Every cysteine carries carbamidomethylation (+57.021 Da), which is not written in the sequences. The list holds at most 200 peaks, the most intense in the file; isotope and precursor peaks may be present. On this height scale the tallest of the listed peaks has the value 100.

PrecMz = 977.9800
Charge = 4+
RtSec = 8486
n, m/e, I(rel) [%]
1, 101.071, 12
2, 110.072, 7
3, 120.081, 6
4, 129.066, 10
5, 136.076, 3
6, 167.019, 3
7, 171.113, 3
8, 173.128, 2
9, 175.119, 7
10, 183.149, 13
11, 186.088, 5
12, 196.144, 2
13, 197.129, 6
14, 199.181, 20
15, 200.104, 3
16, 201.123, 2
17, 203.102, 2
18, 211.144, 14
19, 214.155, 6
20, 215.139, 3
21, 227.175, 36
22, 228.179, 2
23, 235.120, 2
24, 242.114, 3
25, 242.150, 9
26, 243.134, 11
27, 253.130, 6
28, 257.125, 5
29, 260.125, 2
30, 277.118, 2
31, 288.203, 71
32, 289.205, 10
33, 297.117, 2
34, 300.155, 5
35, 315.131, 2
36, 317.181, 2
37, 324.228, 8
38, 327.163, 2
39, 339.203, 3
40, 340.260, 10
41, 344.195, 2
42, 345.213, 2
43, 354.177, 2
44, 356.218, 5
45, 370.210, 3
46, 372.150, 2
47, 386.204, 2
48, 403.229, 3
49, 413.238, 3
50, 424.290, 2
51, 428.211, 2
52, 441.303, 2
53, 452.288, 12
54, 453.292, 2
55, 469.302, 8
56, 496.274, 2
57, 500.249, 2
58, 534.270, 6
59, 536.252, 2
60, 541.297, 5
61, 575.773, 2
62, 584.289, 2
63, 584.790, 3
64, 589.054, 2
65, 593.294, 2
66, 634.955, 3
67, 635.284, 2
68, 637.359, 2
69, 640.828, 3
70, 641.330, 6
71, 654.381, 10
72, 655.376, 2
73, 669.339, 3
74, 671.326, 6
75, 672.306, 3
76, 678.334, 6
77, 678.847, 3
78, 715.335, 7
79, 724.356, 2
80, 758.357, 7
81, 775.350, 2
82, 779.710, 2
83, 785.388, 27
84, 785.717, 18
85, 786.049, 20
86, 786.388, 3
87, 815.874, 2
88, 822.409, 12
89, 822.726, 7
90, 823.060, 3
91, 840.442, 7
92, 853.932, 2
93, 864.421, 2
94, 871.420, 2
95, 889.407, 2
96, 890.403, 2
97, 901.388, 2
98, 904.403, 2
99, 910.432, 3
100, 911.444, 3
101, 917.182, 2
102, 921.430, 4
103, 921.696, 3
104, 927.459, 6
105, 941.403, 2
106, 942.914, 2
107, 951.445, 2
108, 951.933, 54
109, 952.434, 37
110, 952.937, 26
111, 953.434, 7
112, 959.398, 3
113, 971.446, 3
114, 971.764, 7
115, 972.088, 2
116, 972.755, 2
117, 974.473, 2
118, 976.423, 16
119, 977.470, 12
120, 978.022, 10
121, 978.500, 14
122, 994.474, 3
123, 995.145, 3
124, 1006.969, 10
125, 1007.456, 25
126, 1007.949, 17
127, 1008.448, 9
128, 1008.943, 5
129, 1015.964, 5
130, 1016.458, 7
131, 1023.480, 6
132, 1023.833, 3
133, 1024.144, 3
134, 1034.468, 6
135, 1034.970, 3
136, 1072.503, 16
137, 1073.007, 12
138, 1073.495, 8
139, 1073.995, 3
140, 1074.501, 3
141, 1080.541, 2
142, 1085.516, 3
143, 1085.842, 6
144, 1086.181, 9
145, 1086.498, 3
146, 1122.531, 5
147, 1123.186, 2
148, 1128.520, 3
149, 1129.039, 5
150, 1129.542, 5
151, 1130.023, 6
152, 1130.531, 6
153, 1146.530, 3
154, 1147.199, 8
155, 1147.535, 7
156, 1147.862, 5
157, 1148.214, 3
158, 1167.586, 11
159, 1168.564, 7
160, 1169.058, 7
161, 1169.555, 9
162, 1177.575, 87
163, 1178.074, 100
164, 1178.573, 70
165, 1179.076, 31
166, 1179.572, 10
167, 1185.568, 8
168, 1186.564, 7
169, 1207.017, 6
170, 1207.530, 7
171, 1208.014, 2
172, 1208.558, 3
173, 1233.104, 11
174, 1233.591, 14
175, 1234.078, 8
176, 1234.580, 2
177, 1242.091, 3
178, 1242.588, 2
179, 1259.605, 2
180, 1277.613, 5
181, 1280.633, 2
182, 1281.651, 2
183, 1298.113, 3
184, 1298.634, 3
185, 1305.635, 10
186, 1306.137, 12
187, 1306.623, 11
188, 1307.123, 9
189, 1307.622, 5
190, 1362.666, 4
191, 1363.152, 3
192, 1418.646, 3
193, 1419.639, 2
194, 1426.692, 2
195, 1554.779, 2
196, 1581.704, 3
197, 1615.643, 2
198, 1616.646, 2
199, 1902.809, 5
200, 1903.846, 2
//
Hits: {"LLLEGQGESGGGSLGAQ(deam)PLLQPSHYGQSGISMSHMDLR": "medium", "LLLEGQGESGGGSLGAQPLLQPSHYGQSGISMSHMDLR isolated at M+1": "very low"}
The extra dalton could be deamidation or an isotope peak.
Taxon: Homo sapiens
Ions assigned (top candidate): y1+ = 175.119; y2+ = 288.203; y3+ = 403.229; y4+ = 534.270; y5+ = 671.326; y6+ = 758.357; y7+ = 889.407; y10+ = 1146.530; y11+ = 1233.591; y13+ = 1418.646; y14+ = 1581.704; y17++ = 951.933; y17+++ = 634.955; y18++ = 1015.964; y19++ = 1072.503; y19+++ = 715.335; y20++ = 1129.039; y21++ = 1177.575; y21+++ = 785.388; y22++ = 1242.091; y23++ = 1277.613; y25++ = 1362.666; y30+++ = 1023.833; y33+++ = 1128.520; y36++++ = 921.430; b2+ = 227.175; b3+ = 340.260; b4+ = 469.302; b6+ = 654.381; b8+ = 840.442; b9+ = 927.459; b13+ = 1185.568; b14+ = 1298.634; b16+ = 1426.692; y3-NH3+ = 386.204; y5-H2O++ = 327.163; y8-NH3+ = 959.398; y9-H2O++ = 536.252; y12-H2O++ = 672.306; y17-H2O++ = 942.914; y18-H2O++ = 1006.969; y18-NH3++ = 1007.456; y22-H2O++ = 1233.104; b6-NH3+ = 637.359; b12-H2O+ = 1080.541; b13-NH3+ = 1168.564; b14-H2O+ = 1280.633; b14-NH3+ = 1281.651; a2+ = 199.181; internal GA = 129.066; internal LG = 171.113; internal SL-CO = 173.128; internal PL-CO = 183.149; internal GQ = 186.088; internal SL = 201.123; internal PL = 211.144; internal LQ-CO = 214.155; internal LE-CO = 215.139; internal LQ = 242.150; internal LE = 243.134; internal EGQ-H2O = 297.117; internal LEG = 300.155; internal EGQ = 315.131; internal PLL = 324.228; internal LQP = 339.203; internal LLE = 356.218; internal EGQG = 372.150; internal LLEG = 413.238; internal LEGQ = 428.211; internal PLLQ = 452.288; Q immonium = 101.071; H immonium = 110.072; Y immonium = 136.076; b2+ isotope = 228.179; y2+ isotope = 289.205; internal PLLQ isotope = 453.292; y17+++ isotope = 635.284; y21+++ isotope = 785.717; y21+++ 2nd isotope = 786.049; y21+++ 3rd isotope = 786.388; y7+ isotope = 890.403; y17++ isotope = 952.434; y17++ 2nd isotope = 952.937; y17++ 3rd isotope = 953.434; y18++ isotope = 1016.458; y19++ isotope = 1073.007; y20++ isotope = 1129.542; y21++ isotope = 1178.074; y21++ 2nd isotope = 1178.573; y21++ 3rd isotope = 1179.076; b13+ isotope = 1186.564; y22++ isotope = 1242.588; y13+ isotope = 1419.639

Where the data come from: Sample from Homo sapiens. Experimental condition: material: prostate tissue, FFPE radical prostatectomy; method: Super-SILAC spike-in standard, Q Exactive; extract: whole cell protein extract, FASP digest, SAX fractionation. Proteolytic enzyme: trypsin. Fragmentation used: HCD.